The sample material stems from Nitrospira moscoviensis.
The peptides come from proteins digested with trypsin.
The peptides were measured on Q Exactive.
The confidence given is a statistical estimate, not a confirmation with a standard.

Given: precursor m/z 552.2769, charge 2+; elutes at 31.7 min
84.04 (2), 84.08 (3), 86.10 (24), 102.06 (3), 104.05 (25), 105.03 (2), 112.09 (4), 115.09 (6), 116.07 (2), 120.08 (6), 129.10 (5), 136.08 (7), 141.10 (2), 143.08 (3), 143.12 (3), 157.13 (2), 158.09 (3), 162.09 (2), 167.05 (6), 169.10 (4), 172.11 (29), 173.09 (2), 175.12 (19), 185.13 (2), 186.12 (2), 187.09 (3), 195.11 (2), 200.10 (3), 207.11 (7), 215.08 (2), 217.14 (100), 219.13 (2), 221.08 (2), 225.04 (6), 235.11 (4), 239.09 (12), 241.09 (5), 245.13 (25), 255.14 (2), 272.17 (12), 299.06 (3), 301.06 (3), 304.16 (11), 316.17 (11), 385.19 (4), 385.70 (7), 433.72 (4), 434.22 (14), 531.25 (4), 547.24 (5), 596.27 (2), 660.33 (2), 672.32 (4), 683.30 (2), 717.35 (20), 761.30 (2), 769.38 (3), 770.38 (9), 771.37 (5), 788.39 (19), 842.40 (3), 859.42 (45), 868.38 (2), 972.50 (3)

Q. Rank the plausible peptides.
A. MIAAGLNEER (99%)

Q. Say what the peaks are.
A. {"84.04": "imm(E-H2O)", "86.10": "imm(L/I)", "102.06": "imm(E)", "104.05": "imm(M)", "112.09": "imm(R-NH3)", "115.09": "int. AA-CO", "143.08": "int. AA", "157.13": "int. IA-CO", "158.09": "y1-NH3", "175.12": "y1", "185.13": "int. IA", "200.10": "int. AAG", "217.14": "a2", "245.13": "b2", "304.16": "y2", "316.17": "b3", "385.70": "y7-H2O^2", "547.24": "y4", "660.33": "y5", "717.35": "y6", "770.38": "y7-H2O", "788.39": "y7", "842.40": "y8-NH3", "859.42": "y8", "972.50": "y9"}

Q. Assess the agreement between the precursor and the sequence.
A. Theoretical m/z = 552.2793, thus error = -4.4 ppm.

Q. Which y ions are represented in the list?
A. y1, y2, y4, y5, y6, y7, y8 and y9.

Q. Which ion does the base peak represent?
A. Ion: a2. m/z: 217.14. Corresponds to the first 2 residues (MI), charge 1+, minus CO.